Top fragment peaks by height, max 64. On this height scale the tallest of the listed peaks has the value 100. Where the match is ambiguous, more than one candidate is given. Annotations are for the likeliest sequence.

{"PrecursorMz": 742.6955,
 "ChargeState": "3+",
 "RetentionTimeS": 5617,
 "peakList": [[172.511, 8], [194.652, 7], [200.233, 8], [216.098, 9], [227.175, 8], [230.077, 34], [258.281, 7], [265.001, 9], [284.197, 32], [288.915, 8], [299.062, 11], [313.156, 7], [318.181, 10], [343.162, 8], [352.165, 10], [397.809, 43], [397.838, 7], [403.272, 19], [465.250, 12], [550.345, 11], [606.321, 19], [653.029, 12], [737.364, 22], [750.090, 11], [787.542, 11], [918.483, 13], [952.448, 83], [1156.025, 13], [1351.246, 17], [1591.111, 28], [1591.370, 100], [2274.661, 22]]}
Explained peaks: b2 = 230.077, b3 = 343.162, y6 = 606.321, y7 = 737.364, y9 = 952.448
Top candidate: DNLLEDSFQLVSQMSSSGLR
Estimated confidence: 90%
Mods: none | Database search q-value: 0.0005 | From protein: E3 ubiquitin-protein ligase (G4VTB2)

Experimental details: Species: Schistosoma mansoni. Cleavage enzyme: trypsin.